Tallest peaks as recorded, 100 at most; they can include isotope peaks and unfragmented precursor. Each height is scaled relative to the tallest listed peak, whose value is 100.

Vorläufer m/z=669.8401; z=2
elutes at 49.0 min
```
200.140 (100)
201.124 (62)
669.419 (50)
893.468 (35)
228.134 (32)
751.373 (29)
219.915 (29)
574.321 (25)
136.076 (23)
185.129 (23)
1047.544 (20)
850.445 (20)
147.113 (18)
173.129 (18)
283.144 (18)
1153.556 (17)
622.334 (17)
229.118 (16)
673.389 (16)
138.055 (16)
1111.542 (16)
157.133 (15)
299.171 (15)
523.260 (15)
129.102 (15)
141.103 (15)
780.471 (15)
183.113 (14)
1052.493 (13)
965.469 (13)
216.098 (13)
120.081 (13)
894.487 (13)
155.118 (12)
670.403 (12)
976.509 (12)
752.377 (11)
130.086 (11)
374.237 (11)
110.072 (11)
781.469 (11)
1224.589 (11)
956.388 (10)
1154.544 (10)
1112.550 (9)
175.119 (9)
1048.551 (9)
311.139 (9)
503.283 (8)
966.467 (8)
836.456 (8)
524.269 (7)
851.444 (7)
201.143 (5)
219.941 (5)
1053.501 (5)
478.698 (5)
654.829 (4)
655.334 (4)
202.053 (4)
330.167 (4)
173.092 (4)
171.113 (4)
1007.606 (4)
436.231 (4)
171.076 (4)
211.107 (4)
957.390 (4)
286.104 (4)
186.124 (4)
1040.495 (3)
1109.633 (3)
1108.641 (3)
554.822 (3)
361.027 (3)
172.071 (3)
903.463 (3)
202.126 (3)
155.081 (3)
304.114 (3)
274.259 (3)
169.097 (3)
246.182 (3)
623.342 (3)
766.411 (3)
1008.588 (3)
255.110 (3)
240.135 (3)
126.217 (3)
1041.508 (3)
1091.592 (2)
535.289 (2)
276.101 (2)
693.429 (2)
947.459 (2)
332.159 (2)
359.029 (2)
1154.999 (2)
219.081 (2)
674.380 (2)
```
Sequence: NIAM[Oxidation]GYVAENLK
P(correct): 99%
Modified residues: oxidation on M4; Elemental formula: C58H95N15O19S; Cleavages seen: 9 of 11; Protein's organism: Drosophila melanogaster; Precursor neutral mass: 1337.666 Da; Residues whose order the peaks leave open: N1-I2, N10-L11
Annotation:
mz,ion
147.11,y1
374.24,y3
503.28,y4
574.32,y5
673.39,y6
836.46,y7
893.47,y8
1040.50,y9
1111.54,y10
228.13,b2
299.17,b3
129.10,y1-H2O
130.09,y1-NH3
976.51,y9-CH4SO
1047.54,y10-CH4SO
211.11,b2-NH3
200.14,a2
276.10,int. AM[Oxidation]G
136.08,immonium Y
201.14,a2 isotope
1048.55,y10-CH4SO isotope
1112.55,y10 isotope

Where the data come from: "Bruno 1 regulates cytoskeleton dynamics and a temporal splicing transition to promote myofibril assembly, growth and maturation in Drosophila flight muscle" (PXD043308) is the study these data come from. The sample was obtained from Drosophila melanogaster. The study examines how the CELF family RNA-binding protein Bruno 1 (Bru1) controls myofibril assembly, growth and maturation and a developmental splicing transition in Drosophila indirect flight muscle. Whole-proteome label-free mass spectrometry compared control (w1118) and bru1 mutant (bru1M2) flight muscle at 72 h after puparium formation and in 1-day adults, with 4 biological replicates per genotype, alongside mRNA-Seq. Recorded for this sample: material: flight muscle. The sample was digested using trypsin. Fragment spectra were generated by HCD and measured on Q Exactive HF.